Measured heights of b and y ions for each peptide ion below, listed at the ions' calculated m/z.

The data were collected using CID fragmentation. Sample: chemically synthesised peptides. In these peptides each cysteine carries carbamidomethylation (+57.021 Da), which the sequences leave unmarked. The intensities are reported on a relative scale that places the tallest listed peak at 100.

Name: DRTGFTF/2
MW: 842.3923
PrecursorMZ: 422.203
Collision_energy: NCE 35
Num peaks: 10
166.086 49 y1
267.134 30 y2
272.135 14 b2
339.664 7 b6(2+)
373.183 3 b3
414.202 43 y3
430.204 3 b4
572.271 17 y5
577.273 33 b5
678.321 100 b6

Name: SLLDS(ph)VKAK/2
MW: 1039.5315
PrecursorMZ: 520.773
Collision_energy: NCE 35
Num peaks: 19
201.123 27 b2
218.150 100 y2
306.659 2 y5(2+)
314.207 7 b3
346.245 7 y3
364.173 2 y6(2+)
412.202 3 b7(2+)
420.715 32 y7(2+)
429.234 4 b4
445.313 5 y4
447.720 2 b8(2+)
477.257 14 y8(2+)
596.233 3 b5
612.312 13 y5
695.301 1 b6
727.339 23 y6
823.396 36 b7
840.423 35 y7
894.433 6 b8

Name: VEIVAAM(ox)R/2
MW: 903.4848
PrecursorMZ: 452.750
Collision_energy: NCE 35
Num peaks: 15
175.119 6 y1
229.118 58 b2
322.154 5 y2
338.694 14 y6(2+)
342.202 31 b3
393.191 21 y3
403.215 3 y7(2+)
441.271 24 b4
464.229 44 y4
512.308 12 b5
563.297 57 y5
583.345 3 b6
676.381 100 y6
730.380 2 b7
805.424 3 y7

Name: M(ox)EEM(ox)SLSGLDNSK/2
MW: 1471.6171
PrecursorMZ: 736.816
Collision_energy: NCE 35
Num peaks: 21
234.145 5 y2
277.085 9 b2
348.188 9 y3
406.128 9 b3
463.215 30 y4
553.163 14 b4
576.299 7 y5
598.777 9 y11(2+)
633.320 63 y6
640.195 9 b5
663.298 5 y12(2+)
720.352 100 y7
753.279 19 b6
833.436 26 y8
840.311 19 b7
897.333 5 b8
920.468 26 y9
1010.417 12 b9
1067.504 28 y10
1125.444 9 b10
1196.546 19 y11

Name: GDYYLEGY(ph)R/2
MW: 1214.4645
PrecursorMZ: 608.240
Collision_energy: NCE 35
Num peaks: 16
175.119 1 y1
302.610 1 y4(2+)
336.119 24 b3
418.149 14 y2
440.684 6 y6(2+)
475.170 100 y3
499.182 32 b4
522.215 46 y7(2+)
579.729 42 y8(2+)
612.266 1 b5
717.297 98 y5
741.309 59 b6
798.330 8 b7
880.360 43 y6
1041.360 7 b8
1043.423 2 y7

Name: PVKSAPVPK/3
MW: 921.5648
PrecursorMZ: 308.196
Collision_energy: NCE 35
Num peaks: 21
147.113 7 y1
197.128 22 b2
206.631 1 b4(2+)
220.647 100 y4(2+)
242.150 24 b5(2+)
244.166 55 y2
256.166 4 y5(2+)
290.676 21 b6(2+)
325.223 17 b3
340.211 25 b7(2+)
343.234 13 y3
363.729 9 y7(2+)
388.737 7 b8(2+)
412.255 4 b4
413.263 28 y8(2+)
440.287 46 y4
483.293 15 b5
511.324 2 y5
580.345 1 b6
598.356 4 y6
679.414 2 b7

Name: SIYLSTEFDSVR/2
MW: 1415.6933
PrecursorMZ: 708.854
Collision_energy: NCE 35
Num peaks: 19
274.187 4 y2
361.219 12 y3
364.187 39 b3
476.246 21 y4
477.271 31 b4
564.303 14 b5
608.796 100 y10(2+)
623.315 49 y5
665.350 8 b6
752.357 27 y6
794.393 10 b7
853.405 44 y7
940.437 94 y8
941.461 43 b8
1053.521 31 y9
1056.488 10 b9
1143.520 4 b10
1216.584 26 y10
1242.589 5 b11

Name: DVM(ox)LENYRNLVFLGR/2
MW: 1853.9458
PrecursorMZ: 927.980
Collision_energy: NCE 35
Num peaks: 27
345.224 4 y3
362.138 3 b3
475.222 4 b4
492.293 16 y4
569.330 3 y9(2+)
591.361 7 y5
626.352 38 y10(2+)
632.803 4 b10(2+)
682.337 3 b11(2+)
704.445 4 y6
718.308 4 b6
747.415 9 y12(2+)
755.872 1 b12(2+)
812.414 1 b13(2+)
818.488 12 y7
820.932 3 y13(2+)
840.924 1 b14(2+)
870.467 100 y14(2+)
881.371 1 b7
974.589 3 y8
1037.472 4 b8
1151.515 3 b9
1264.599 4 b10
1363.667 14 b11
1510.736 3 b12
1623.820 1 b13
1680.841 4 b14

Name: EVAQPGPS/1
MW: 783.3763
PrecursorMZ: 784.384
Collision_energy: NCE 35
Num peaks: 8
260.124 3 y3
357.177 100 y4
428.214 7 b4
485.235 8 y5
525.267 1 b5
556.273 4 y6
582.288 7 b6
679.341 1 b7

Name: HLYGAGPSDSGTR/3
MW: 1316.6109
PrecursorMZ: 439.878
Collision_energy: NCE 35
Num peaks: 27
175.119 7 y1
251.150 9 b2
268.127 4 y5(2+)
271.640 4 b5(2+)
276.167 4 y2
300.150 13 b6(2+)
333.188 27 y3
348.677 13 b7(2+)
360.170 62 y7(2+)
388.680 38 y8(2+)
392.193 27 b8(2+)
414.214 7 b3
420.220 31 y4
424.199 16 y9(2+)
449.706 9 b9(2+)
471.235 11 b4
493.222 33 b10(2+)
521.733 4 b11(2+)
534.241 2 y11(2+)
535.247 27 y5
542.272 67 b5
572.257 4 b12(2+)
590.783 2 y12(2+)
599.294 100 b6
622.279 13 y6
719.332 4 y7
783.378 2 b8

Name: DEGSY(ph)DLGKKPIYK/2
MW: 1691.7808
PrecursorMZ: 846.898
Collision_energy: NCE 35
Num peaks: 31
302.098 2 b3
310.176 15 y2
389.130 4 b4
423.260 2 y3
473.808 2 y8(2+)
520.313 53 y4
523.197 2 b9(2+)
531.321 4 y9(2+)
587.245 2 b10(2+)
632.160 4 b5
635.771 1 b11(2+)
648.408 28 y5
652.836 5 y10(2+)
692.313 3 b12(2+)
696.352 5 y11(2+)
724.863 57 y12(2+)
747.187 16 b6
773.845 18 b13(2+)
776.503 9 y6
789.384 100 y13(2+)
833.524 23 y7
860.271 7 b7
917.292 4 b8
946.608 29 y8
1045.387 7 b9
1061.635 8 y9
1173.482 27 b10
1304.665 3 y10
1383.619 11 b12
1448.719 2 y12
1546.682 3 b13

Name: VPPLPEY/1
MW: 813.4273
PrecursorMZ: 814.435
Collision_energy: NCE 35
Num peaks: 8
294.181 7 b3
407.265 70 b4
408.177 91 y3
504.318 4 b5
521.261 3 y4
618.313 58 y5
633.361 45 b6
715.366 100 y6

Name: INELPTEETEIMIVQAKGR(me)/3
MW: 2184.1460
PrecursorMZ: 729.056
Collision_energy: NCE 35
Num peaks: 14
228.134 3 b2
357.177 11 b3
470.261 8 b4
573.347 1 y5
630.361 1 y11(2+)
672.415 1 y6
694.882 2 y12(2+)
809.927 3 y14(2+)
858.453 100 y15(2+)
914.995 31 y16(2+)
916.540 4 y8
970.506 4 b17(2+)
979.517 37 y17(2+)
1036.538 8 y18(2+)

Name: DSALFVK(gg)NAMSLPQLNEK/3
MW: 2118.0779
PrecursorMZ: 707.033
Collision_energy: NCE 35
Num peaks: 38
274.103 5 b3
276.155 1 y2
364.701 22 y6(2+)
387.187 11 b4
390.198 4 y3
421.243 5 y7(2+)
464.759 3 y8(2+)
503.282 4 y4
530.279 5 y9(2+)
530.775 5 b9(2+)
534.256 15 b5
565.797 2 y10(2+)
596.295 8 b10(2+)
622.819 5 y11(2+)
631.341 8 y5
633.324 30 b6
639.811 10 b11(2+)
696.353 15 b12(2+)
728.394 100 y6
743.888 19 y12(2+)
744.879 10 b13(2+)
793.422 39 y13(2+)
808.909 2 b14(2+)
841.478 9 y7
865.451 3 b15(2+)
866.956 86 y14(2+)
875.462 6 b7
922.472 2 b16(2+)
923.498 12 y15(2+)
928.510 26 y8
959.017 16 y16(2+)
986.993 6 b17(2+)
989.505 2 b8
1059.550 5 y9
1060.542 6 b9
1191.583 2 b10
1278.615 2 b11
1391.699 5 b12